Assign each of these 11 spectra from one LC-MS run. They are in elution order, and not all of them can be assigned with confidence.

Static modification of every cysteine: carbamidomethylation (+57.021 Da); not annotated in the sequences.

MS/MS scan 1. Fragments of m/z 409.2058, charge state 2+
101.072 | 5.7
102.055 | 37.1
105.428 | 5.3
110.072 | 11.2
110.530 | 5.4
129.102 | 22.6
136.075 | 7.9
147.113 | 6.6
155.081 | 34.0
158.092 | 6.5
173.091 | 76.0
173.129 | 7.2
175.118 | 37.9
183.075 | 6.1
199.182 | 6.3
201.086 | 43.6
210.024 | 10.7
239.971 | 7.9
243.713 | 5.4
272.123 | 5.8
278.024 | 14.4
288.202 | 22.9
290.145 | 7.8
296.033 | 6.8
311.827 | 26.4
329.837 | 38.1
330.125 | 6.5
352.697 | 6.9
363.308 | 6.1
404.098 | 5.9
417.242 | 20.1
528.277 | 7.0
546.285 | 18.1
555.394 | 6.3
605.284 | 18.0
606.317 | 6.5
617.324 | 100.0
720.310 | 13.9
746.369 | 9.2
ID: AEAEELR
Probability: 99%
Modifications: none
Monoisotopic mass: 816.3977 Da
Precursor mass error: -0.9 ppm
Backbone bonds with an ion: 6 of 6
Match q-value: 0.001
Source protein: Myosin-9 (MYH9, P35579)
Cleavage: one end was not made by the enzyme
Fragment annotation:
101.072 | 5.7 ?
102.055 | 37.1 imm E
105.428 | 5.3 ?
110.072 | 11.2 ?
110.530 | 5.4 ?
129.102 | 22.6 ?
136.075 | 7.9 ?
147.113 | 6.6 ?
155.081 | 34.0 ?
158.092 | 6.5 y1-NH3
173.091 | 76.0 a2
173.129 | 7.2 ?
175.118 | 37.9 y1
183.075 | 6.1 b2-H2O
199.182 | 6.3 ?
201.086 | 43.6 b2
210.024 | 10.7 ?
239.971 | 7.9 ?
243.713 | 5.4 ?
272.123 | 5.8 b3
278.024 | 14.4 ?
288.202 | 22.9 y2
290.145 | 7.8 ?
296.033 | 6.8 ?
311.827 | 26.4 ?
329.837 | 38.1 ?
330.125 | 6.5 ?
352.697 | 6.9 ?
363.308 | 6.1 ?
404.098 | 5.9 ?
417.242 | 20.1 y3
528.277 | 7.0 y4-H2O
546.285 | 18.1 y4
555.394 | 6.3 ?
605.284 | 18.0 ?
606.317 | 6.5 ?
617.324 | 100.0 y5
720.310 | 13.9 ?
746.369 | 9.2 y6

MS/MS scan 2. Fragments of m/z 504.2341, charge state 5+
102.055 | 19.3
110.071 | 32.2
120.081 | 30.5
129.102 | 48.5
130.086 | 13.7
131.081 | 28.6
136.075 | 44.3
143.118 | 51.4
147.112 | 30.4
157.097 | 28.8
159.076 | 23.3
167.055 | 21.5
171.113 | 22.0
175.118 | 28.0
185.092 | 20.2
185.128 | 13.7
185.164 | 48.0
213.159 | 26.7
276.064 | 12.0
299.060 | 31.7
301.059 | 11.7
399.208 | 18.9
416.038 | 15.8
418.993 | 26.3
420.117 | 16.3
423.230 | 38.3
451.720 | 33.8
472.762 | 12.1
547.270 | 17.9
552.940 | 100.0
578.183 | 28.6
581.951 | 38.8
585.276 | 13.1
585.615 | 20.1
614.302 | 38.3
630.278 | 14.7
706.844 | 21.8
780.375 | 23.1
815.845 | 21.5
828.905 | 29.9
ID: SAGSCDVPSPFNHRPGSHLDSHR
Probability: 90%
Modifications: only the fixed ones
Monoisotopic mass: 2516.1364 Da
Precursor mass error: -0.9 ppm
Backbone bonds with an ion: 9 of 22
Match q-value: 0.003
Source protein: Drebrin (DBN1, Q16643)
Cleavage: one end was not made by the enzyme
Fragment annotation:
102.055 | 19.3 ?
110.071 | 32.2 imm H
120.081 | 30.5 imm F
129.102 | 48.5 ?
130.086 | 13.7 ?
131.081 | 28.6 a2
136.075 | 44.3 ?
143.118 | 51.4 ?
147.112 | 30.4 ?
157.097 | 28.8 ?
159.076 | 23.3 b2
167.055 | 21.5 ?
171.113 | 22.0 ?
175.118 | 28.0 y1
185.092 | 20.2 ?
185.128 | 13.7 ?
185.164 | 48.0 ?
213.159 | 26.7 ?
276.064 | 12.0 ?
299.060 | 31.7 ?
301.059 | 11.7 ?
399.208 | 18.9 y3
416.038 | 15.8 ?
418.993 | 26.3 ?
420.117 | 16.3 GSCD internal
423.230 | 38.3 ?
451.720 | 33.8 ?
472.762 | 12.1 ?
547.270 | 17.9 ?
552.940 | 100.0 y14^3
578.183 | 28.6 b6
581.951 | 38.8 y15^3
585.276 | 13.1 ?
585.615 | 20.1 ?
614.302 | 38.3 y16^3
630.278 | 14.7 ?
706.844 | 21.8 y12^2
780.375 | 23.1 y13^2
815.845 | 21.5 ?
828.905 | 29.9 y14^2

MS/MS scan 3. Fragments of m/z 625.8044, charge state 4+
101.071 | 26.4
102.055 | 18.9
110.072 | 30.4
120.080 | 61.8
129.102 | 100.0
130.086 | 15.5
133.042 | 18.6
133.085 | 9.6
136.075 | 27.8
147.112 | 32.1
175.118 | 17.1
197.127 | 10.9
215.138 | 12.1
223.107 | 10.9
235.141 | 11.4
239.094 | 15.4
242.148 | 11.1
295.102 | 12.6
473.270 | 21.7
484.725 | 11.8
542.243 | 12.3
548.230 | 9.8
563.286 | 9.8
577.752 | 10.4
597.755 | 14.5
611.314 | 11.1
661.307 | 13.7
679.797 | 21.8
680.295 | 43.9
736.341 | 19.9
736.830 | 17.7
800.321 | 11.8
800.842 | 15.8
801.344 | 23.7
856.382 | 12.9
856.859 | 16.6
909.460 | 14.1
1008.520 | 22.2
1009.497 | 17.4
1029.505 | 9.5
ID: KKDQVTAQ(+0.98)EIFQDNHEDGPTAK
Probability: 30%
Not ruled out: KKDQ(+0.98)VTAQEIFQDNHEDGPTAK - 30%; KKDQVTAQEIFQ(+0.98)DNHEDGPTAK - 15%; KKDQVTAQEIFQDNHEDGPTAK isolated at M+1 - 5%
Source protein: X-ray repair cross-complementing protein 5 (XRCC5, P13010)
Fragment annotation for the first candidate:
101.071 | 26.4 imm Q
102.055 | 18.9 imm E
110.072 | 30.4 imm H
120.080 | 61.8 imm F
129.102 | 100.0 b2^2
130.086 | 15.5 y1-NH3
133.042 | 18.6 ?
133.085 | 9.6 ?
136.075 | 27.8 ?
147.112 | 32.1 y1
175.118 | 17.1 ?
197.127 | 10.9 ?
215.138 | 12.1 ?
223.107 | 10.9 ?
235.141 | 11.4 ?
239.094 | 15.4 ?
242.148 | 11.1 ?
295.102 | 12.6 ?
473.270 | 21.7 y5
484.725 | 11.8 y9^2
542.243 | 12.3 y10^2
548.230 | 9.8 ?
563.286 | 9.8 b10-NH3^2
577.752 | 10.4 ?
597.755 | 14.5 y11-NH3^2
611.314 | 11.1 ?
661.307 | 13.7 ?
679.797 | 21.8 y12^2
680.295 | 43.9 ?
736.341 | 19.9 y13^2
736.830 | 17.7 ?
800.321 | 11.8 ?
800.842 | 15.8 ?
801.344 | 23.7 ?
856.382 | 12.9 y15-H2O^2
856.859 | 16.6 y15-NH3^2
909.460 | 14.1 ?
1008.520 | 22.2 ?
1009.497 | 17.4 ?
1029.505 | 9.5 b9

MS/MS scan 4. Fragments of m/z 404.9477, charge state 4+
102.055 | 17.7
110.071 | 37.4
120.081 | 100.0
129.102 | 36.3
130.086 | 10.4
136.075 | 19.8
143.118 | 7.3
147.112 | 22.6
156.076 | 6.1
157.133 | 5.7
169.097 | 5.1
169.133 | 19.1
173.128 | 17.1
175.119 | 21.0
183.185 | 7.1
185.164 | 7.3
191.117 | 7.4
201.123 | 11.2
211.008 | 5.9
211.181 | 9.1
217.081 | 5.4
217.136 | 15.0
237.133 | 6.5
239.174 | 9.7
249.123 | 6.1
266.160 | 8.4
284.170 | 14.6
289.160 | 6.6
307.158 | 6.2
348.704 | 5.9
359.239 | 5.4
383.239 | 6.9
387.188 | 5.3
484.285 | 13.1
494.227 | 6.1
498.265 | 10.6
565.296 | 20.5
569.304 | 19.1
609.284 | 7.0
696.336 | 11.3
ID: not identified

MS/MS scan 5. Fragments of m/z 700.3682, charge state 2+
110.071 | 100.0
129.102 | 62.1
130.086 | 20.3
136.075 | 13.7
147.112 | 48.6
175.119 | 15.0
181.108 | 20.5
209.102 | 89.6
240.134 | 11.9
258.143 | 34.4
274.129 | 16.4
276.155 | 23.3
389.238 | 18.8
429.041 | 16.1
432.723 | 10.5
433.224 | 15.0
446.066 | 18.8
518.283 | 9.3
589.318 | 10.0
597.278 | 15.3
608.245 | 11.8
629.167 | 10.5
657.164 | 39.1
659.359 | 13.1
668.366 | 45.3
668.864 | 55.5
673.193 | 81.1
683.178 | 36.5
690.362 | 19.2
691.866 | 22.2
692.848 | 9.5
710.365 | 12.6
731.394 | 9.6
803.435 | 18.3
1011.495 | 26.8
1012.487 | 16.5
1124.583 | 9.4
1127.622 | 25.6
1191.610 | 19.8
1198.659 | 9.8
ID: HAM(+15.99)QLLTAEIEK
Probability: 99%
Modifications: oxidation on M3
Monoisotopic mass: 1398.7177 Da
Precursor mass error: +3.0 ppm
Backbone bonds with an ion: 8 of 11
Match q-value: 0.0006
Source protein: KH domain-containing, RNA-binding, signal transduction-associated protein 1 (KHDRBS1, Q07666)
Cleavage: one end was not made by the enzyme
Fragment annotation:
110.071 | 100.0 imm H
129.102 | 62.1 y1-H2O
130.086 | 20.3 y1-NH3
136.075 | 13.7 ?
147.112 | 48.6 y1
175.119 | 15.0 ?
181.108 | 20.5 a2
209.102 | 89.6 b2
240.134 | 11.9 ?
258.143 | 34.4 y2-H2O
274.129 | 16.4 ?
276.155 | 23.3 y2
389.238 | 18.8 y3
429.041 | 16.1 ?
432.723 | 10.5 b8-H2O^2
433.224 | 15.0 ?
446.066 | 18.8 ?
518.283 | 9.3 y4
589.318 | 10.0 y5
597.278 | 15.3 b5
608.245 | 11.8 ?
629.167 | 10.5 ?
657.164 | 39.1 ?
659.359 | 13.1 ?
668.366 | 45.3 precursor-CH4SO^2
668.864 | 55.5 precursor-CH4SO^2 M+1
673.193 | 81.1 ?
683.178 | 36.5 ?
690.362 | 19.2 y6
691.866 | 22.2 ?
692.848 | 9.5 ?
710.365 | 12.6 b6
731.394 | 9.6 ?
803.435 | 18.3 ?
1011.495 | 26.8 b9
1012.487 | 16.5 ?
1124.583 | 9.4 b10
1127.622 | 25.6 y10-CH4SO
1191.610 | 19.8 y10
1198.659 | 9.8 y11-CH4SO

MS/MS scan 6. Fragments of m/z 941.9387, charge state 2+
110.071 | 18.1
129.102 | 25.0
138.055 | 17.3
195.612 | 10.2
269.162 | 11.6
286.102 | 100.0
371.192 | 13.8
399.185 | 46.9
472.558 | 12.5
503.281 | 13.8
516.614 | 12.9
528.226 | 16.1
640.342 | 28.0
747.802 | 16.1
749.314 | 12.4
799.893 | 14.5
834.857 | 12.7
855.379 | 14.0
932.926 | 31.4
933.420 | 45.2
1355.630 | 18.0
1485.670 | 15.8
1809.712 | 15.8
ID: (+27.99)-EQLEEEEEAKHNLEK
Probability: 40%
Fragment annotation:
110.071 | 18.1 imm H
129.102 | 25.0 y1-H2O
138.055 | 17.3 ?
195.612 | 10.2 ?
269.162 | 11.6 ?
286.102 | 100.0 b2
371.192 | 13.8 a3
399.185 | 46.9 b3
472.558 | 12.5 ?
503.281 | 13.8 y4
516.614 | 12.9 ?
528.226 | 16.1 b4
640.342 | 28.0 y5
747.802 | 16.1 ?
749.314 | 12.4 ?
799.893 | 14.5 ?
834.857 | 12.7 ?
855.379 | 14.0 ?
932.926 | 31.4 precursor-H2O^2
933.420 | 45.2 precursor-NH3^2
1355.630 | 18.0 y11
1485.670 | 15.8 ?
1809.712 | 15.8 ?

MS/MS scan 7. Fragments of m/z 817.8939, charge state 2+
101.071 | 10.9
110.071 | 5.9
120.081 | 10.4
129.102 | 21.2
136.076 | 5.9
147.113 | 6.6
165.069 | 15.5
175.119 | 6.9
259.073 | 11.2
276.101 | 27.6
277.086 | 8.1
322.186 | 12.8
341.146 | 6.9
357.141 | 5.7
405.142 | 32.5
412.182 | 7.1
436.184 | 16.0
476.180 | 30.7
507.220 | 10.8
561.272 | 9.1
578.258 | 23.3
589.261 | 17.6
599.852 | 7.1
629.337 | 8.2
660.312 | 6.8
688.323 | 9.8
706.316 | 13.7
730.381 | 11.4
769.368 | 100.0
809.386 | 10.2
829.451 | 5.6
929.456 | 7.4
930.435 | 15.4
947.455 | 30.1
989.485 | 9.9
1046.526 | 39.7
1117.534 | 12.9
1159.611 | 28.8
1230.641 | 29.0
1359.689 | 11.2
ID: M(+15.99)QQ(+0.98)ALVQLQAACEK
Probability: 98%
Modifications: oxidation on M1 and deamidation on Q3
Monoisotopic mass: 1633.7804 Da
Precursor mass error: -4.4 ppm
Backbone bonds with an ion: 10 of 13
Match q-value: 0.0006
Source protein: Angiomotin (AMOT, Q4VCS5)
Fragment annotation:
101.071 | 10.9 imm Q
110.071 | 5.9 ?
120.081 | 10.4 ?
129.102 | 21.2 y1-H2O
136.076 | 5.9 ?
147.113 | 6.6 y1
165.069 | 15.5 ?
175.119 | 6.9 ?
259.073 | 11.2 b2-NH3
276.101 | 27.6 b2
277.086 | 8.1 ?
322.186 | 12.8 ?
341.146 | 6.9 b3-CH4SO
357.141 | 5.7 ?
405.142 | 32.5 b3
412.182 | 7.1 b4-CH4SO
436.184 | 16.0 y3
476.180 | 30.7 b4
507.220 | 10.8 y4
561.272 | 9.1 a5
578.258 | 23.3 y5
589.261 | 17.6 b5
599.852 | 7.1 ?
629.337 | 8.2 ?
660.312 | 6.8 ?
688.323 | 9.8 b6
706.316 | 13.7 y6
730.381 | 11.4 ?
769.368 | 100.0 ?
809.386 | 10.2 precursor-NH3^2
829.451 | 5.6 ?
929.456 | 7.4 y8-H2O
930.435 | 15.4 y8-NH3
947.455 | 30.1 y8
989.485 | 9.9 ?
1046.526 | 39.7 y9
1117.534 | 12.9 ?
1159.611 | 28.8 y10
1230.641 | 29.0 y11
1359.689 | 11.2 y12

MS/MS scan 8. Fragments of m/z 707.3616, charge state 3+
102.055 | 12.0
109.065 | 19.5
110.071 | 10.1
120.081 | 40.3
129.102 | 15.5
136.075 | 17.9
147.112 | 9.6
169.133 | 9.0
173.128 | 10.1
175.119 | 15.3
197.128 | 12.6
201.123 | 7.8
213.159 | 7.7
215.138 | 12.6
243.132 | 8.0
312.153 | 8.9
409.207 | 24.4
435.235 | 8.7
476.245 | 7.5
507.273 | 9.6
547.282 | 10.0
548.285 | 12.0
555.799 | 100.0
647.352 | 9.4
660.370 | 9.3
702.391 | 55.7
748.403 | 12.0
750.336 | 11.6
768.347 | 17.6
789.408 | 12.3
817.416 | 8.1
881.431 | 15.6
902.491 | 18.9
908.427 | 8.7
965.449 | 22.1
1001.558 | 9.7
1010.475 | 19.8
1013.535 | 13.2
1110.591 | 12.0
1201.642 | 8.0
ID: LDHDSTVLEPPVDPGLPYR
Probability: 90%
Modifications: none
Monoisotopic mass: 2119.0586 Da
Precursor mass error: +2.1 ppm
Backbone bonds with an ion: 8 of 18
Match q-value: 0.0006
Source protein: tRNA (34-2'-O)-methyltransferase regulator WDR6 (WDR6, Q9NNW5)
Cleavage: one end was not made by the enzyme
Fragment annotation:
102.055 | 12.0 imm E
109.065 | 19.5 ?
110.071 | 10.1 imm H
120.081 | 40.3 ?
129.102 | 15.5 ?
136.075 | 17.9 imm Y
147.112 | 9.6 ?
169.133 | 9.0 PV-CO internal
173.128 | 10.1 ?
175.119 | 15.3 y1
197.128 | 12.6 PV internal
201.123 | 7.8 a2
213.159 | 7.7 VL internal
215.138 | 12.6 LE-CO internal
243.132 | 8.0 LE internal
312.153 | 8.9 PVD internal
409.207 | 24.4 PPVD internal
435.235 | 8.7 y3
476.245 | 7.5 ?
507.273 | 9.6 y9^2
547.282 | 10.0 y10-NH3^2
548.285 | 12.0 ?
555.799 | 100.0 y10^2
647.352 | 9.4 ?
660.370 | 9.3 ?
702.391 | 55.7 y6
748.403 | 12.0 ?
750.336 | 11.6 b7-H2O
768.347 | 17.6 b7
789.408 | 12.3 ?
817.416 | 8.1 y7
881.431 | 15.6 b8
902.491 | 18.9 ?
908.427 | 8.7 ?
965.449 | 22.1 ?
1001.558 | 9.7 ?
1010.475 | 19.8 b9
1013.535 | 13.2 y9
1110.591 | 12.0 y10
1201.642 | 8.0 ?

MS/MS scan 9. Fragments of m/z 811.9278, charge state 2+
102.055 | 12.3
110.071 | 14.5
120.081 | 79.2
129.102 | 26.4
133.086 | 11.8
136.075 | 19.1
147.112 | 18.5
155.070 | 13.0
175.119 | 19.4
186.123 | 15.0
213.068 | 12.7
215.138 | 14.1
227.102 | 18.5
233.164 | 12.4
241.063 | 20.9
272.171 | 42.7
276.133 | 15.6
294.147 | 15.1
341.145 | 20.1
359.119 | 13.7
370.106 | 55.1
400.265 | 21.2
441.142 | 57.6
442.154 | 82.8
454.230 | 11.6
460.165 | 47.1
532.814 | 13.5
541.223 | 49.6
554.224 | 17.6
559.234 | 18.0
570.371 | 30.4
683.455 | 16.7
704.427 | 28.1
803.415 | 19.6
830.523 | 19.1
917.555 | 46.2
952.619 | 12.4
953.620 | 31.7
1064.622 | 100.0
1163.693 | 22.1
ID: (+27.99)-ESNTVFSFLGLKPR
Probability: 85%
Modifications: formylation on the N-terminus
Monoisotopic mass: 1621.8464 Da
Precursor mass error: -3.3 ppm
Backbone bonds with an ion: 10 of 13
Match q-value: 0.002
Source protein: SH3 domain-binding glutamic acid-rich-like protein 2 (SH3BGRL2, Q9UJC5)
Fragment annotation:
102.055 | 12.3 imm E
110.071 | 14.5 ?
120.081 | 79.2 imm F
129.102 | 26.4 ?
133.086 | 11.8 ?
136.075 | 19.1 ?
147.112 | 18.5 ?
155.070 | 13.0 ?
175.119 | 19.4 y1
186.123 | 15.0 ?
213.068 | 12.7 ?
215.138 | 14.1 ?
227.102 | 18.5 ?
233.164 | 12.4 ?
241.063 | 20.9 ?
272.171 | 42.7 y2
276.133 | 15.6 ?
294.147 | 15.1 ?
341.145 | 20.1 ?
359.119 | 13.7 b3
370.106 | 55.1 ?
400.265 | 21.2 y3
441.142 | 57.6 ?
442.154 | 82.8 b4-H2O
454.230 | 11.6 ?
460.165 | 47.1 b4
532.814 | 13.5 y9^2
541.223 | 49.6 b5-H2O
554.224 | 17.6 ?
559.234 | 18.0 b5
570.371 | 30.4 y5
683.455 | 16.7 y6
704.427 | 28.1 ?
803.415 | 19.6 precursor-NH3^2
830.523 | 19.1 y7
917.555 | 46.2 y8
952.619 | 12.4 ?
953.620 | 31.7 ?
1064.622 | 100.0 y9
1163.693 | 22.1 y10

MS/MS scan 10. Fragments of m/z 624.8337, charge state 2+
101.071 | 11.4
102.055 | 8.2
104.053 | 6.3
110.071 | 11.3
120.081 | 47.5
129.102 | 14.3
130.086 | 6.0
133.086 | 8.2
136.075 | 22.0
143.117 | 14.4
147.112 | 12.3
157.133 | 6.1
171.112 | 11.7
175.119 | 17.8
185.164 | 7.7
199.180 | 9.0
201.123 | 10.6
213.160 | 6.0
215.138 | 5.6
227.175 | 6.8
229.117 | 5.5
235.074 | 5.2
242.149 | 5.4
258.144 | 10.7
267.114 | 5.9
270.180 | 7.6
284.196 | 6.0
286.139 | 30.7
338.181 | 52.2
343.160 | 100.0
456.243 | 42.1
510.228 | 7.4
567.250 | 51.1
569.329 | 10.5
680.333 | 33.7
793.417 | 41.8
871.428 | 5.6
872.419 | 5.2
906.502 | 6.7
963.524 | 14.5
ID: (+27.99)-GSLGILLGGDYR
Probability: 90%
Modifications: formylation on the N-terminus
Monoisotopic mass: 1247.6510 Da
Precursor mass error: +1.5 ppm
Backbone bonds with an ion: 8 of 11
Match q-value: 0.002
Source protein: Angiomotin (AMOT, Q4VCS5)
Fragment annotation:
101.071 | 11.4 ?
102.055 | 8.2 ?
104.053 | 6.3 ?
110.071 | 11.3 ?
120.081 | 47.5 ?
129.102 | 14.3 ?
130.086 | 6.0 ?
133.086 | 8.2 ?
136.075 | 22.0 imm Y
143.117 | 14.4 LG-CO internal
147.112 | 12.3 ?
157.133 | 6.1 ?
171.112 | 11.7 LG internal
175.119 | 17.8 y1
185.164 | 7.7 ?
199.180 | 9.0 IL-CO internal
201.123 | 10.6 SL internal
213.160 | 6.0 ?
215.138 | 5.6 ?
227.175 | 6.8 IL internal
229.117 | 5.5 ?
235.074 | 5.2 ?
242.149 | 5.4 ?
258.144 | 10.7 a3
267.114 | 5.9 ?
270.180 | 7.6 ?
284.196 | 6.0 LGI internal
286.139 | 30.7 b3
338.181 | 52.2 y2
343.160 | 100.0 b4
456.243 | 42.1 b5
510.228 | 7.4 y4
567.250 | 51.1 y5
569.329 | 10.5 b6
680.333 | 33.7 y6
793.417 | 41.8 y7
871.428 | 5.6 ?
872.419 | 5.2 ?
906.502 | 6.7 y8
963.524 | 14.5 y9

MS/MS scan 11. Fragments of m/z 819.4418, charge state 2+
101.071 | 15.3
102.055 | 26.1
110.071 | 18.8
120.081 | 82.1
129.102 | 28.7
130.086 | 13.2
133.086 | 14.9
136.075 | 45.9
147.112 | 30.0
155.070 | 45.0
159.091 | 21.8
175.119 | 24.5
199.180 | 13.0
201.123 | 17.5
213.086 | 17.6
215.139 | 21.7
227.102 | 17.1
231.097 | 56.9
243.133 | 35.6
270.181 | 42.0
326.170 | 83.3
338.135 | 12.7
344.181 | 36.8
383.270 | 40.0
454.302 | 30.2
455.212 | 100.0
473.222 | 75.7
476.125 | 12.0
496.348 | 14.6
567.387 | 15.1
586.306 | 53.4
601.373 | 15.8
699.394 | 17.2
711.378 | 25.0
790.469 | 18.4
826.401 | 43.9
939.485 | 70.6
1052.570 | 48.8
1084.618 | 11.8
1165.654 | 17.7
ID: (+27.99)-TLTELILDAQEHVK
Probability: 85%
Modifications: formylation on the N-terminus
Monoisotopic mass: 1636.8672 Da
Precursor mass error: +1.1 ppm
Backbone bonds with an ion: 8 of 13
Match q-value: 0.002
Source protein: Nucleolar transcription factor 1 (UBTF, P17480)
Fragment annotation:
101.071 | 15.3 imm Q
102.055 | 26.1 a1
110.071 | 18.8 imm H
120.081 | 82.1 ?
129.102 | 28.7 y1-H2O
130.086 | 13.2 y1-NH3
133.086 | 14.9 ?
136.075 | 45.9 ?
147.112 | 30.0 y1
155.070 | 45.0 ?
159.091 | 21.8 ?
175.119 | 24.5 ?
199.180 | 13.0 ?
201.123 | 17.5 ?
213.086 | 17.6 TE-H2O internal
215.139 | 21.7 a2
227.102 | 17.1 ?
231.097 | 56.9 TE internal
243.133 | 35.6 b2
270.181 | 42.0 ?
326.170 | 83.3 b3-H2O
338.135 | 12.7 ?
344.181 | 36.8 b3
383.270 | 40.0 ?
454.302 | 30.2 ?
455.212 | 100.0 b4-H2O
473.222 | 75.7 b4
476.125 | 12.0 ?
496.348 | 14.6 ?
567.387 | 15.1 ?
586.306 | 53.4 b5
601.373 | 15.8 ?
699.394 | 17.2 b6
711.378 | 25.0 y6
790.469 | 18.4 ?
826.401 | 43.9 y7
939.485 | 70.6 y8
1052.570 | 48.8 y9
1084.618 | 11.8 ?
1165.654 | 17.7 y10

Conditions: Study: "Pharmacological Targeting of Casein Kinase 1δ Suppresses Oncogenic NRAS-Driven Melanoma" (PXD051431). The origin of the sample is Homo sapiens. The study asks how oncogenic NRAS Q61 mutants are stabilised in melanoma and identifies CK1δ and the deubiquitinase USP46 as regulators. Tandem affinity purification coupled to mass spectrometry was used to find interactors of FLAG-S-tagged NRAS Q61R and USP46, compared with an empty vector control, in melanoma cells. Conditions of this sample: material: cells; treatment: bait: FLAG-S-USP46; extract: tandem affinity purification (anti-FLAG then S-protein). The proteins were cleaved with trypsin. The instrument was Q Exactive, and the fragmentation method was HCD.